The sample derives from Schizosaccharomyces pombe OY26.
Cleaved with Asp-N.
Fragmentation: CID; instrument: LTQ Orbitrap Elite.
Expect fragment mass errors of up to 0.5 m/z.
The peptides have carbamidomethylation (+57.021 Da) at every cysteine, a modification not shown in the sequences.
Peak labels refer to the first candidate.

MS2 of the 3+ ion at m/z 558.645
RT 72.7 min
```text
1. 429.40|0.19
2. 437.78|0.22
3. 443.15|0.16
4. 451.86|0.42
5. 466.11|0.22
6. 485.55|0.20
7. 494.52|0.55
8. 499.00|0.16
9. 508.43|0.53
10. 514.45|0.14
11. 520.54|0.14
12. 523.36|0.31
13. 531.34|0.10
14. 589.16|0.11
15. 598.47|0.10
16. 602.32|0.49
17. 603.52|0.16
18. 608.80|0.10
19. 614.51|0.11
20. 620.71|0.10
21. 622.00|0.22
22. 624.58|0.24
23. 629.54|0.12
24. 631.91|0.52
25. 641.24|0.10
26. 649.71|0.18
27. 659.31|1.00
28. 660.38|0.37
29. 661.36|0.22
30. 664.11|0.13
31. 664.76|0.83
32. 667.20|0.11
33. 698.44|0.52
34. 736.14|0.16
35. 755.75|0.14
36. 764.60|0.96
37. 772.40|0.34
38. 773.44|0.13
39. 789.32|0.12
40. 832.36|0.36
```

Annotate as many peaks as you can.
{"y5": 602.32, "y6 +G": 659.31, "y7 +L": 772.40, "b6": 789.32, "b7^2 +L": 451.86, "b8^2 +L": 508.43, "b11^2 +GPK": 649.71, "b13^2 +TE": 764.60, "y7+i": 773.44}

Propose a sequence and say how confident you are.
{"DRKFLELLGPKTEQ": "very high"}

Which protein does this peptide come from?
Probable glutamine--tRNA ligase (qrs1, Q9Y7Y8), residues 176 to 189.

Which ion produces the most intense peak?
Identity of m/z 659.31: y6 - the last 6 residues (GPKTEQ), charge 1+.